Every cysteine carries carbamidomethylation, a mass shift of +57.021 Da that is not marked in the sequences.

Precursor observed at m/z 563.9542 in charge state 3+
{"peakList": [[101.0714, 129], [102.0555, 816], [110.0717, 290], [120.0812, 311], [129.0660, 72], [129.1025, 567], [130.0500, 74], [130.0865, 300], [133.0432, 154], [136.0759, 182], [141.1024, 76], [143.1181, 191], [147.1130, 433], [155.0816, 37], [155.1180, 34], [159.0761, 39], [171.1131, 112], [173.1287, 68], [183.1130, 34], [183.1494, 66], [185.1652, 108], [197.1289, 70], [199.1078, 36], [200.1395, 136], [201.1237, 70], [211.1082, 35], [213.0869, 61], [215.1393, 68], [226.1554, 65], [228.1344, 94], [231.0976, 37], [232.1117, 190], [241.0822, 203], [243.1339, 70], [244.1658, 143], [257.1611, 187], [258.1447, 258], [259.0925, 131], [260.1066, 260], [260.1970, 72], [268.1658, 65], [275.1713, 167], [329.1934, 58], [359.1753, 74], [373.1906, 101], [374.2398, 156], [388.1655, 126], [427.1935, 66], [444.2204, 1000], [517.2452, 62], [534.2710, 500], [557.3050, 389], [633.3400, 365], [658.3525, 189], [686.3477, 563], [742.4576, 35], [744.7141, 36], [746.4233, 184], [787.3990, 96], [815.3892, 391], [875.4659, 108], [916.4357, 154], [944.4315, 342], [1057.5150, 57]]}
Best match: RTADLEEELVCVQK [near certain]
Mods: only the fixed ones; Mass error: +0.3 ppm; Explained intensity: 79%; Protein's organism: Mus musculus; Measured neutral mass: 1688.841 Da
Identified fragments: 101.0714: immonium Q, 102.0555: immonium E, 129.1025: y1-H2O, 130.0865: y1-NH3, 133.0432: immonium C(cam), 147.1130: y1, 200.1395: internal VQ-CO, 215.1393: internal LE-CO, 228.1344: internal VQ, 231.0976: internal EE-CO, 232.1117: internal VC-CO, 241.0822: internal EE-H2O, 243.1339: internal LE, 257.1611: y2-H2O, 258.1447: y2-NH3, 259.0925: internal EE, 260.1066: internal VC, 275.1713: y2, 329.1934: b3, 359.1753: internal VCV, 373.1906: internal LVC, 374.2398: y3, 388.1655: internal CVQ, 427.1935: b4-NH3, 444.2204: b4, 517.2452: y4-NH3, 534.2710: y4, 557.3050: b5, 633.3400: y5, 658.3525: a6, 686.3477: b6, 746.4233: y6, 787.3990: a7, 815.3892: b7, 875.4659: y7, 916.4357: a8, 944.4315: b8, 1057.5150: b9

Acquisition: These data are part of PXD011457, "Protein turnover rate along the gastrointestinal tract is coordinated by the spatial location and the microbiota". In terms of species, the sample is from Mus musculus. Epithelial cells were lysed in boiling SDS buffer, digested with LysC by FASP and fractionated by SAX into pH fractions. Mucus samples were prepared by FASP with guanidinium chloride. Analysis was by nanoLC-MS/MS on a Q Exactive. The sample: fraction: SAX fraction pH 11. The experiment used HCD for fragmentation.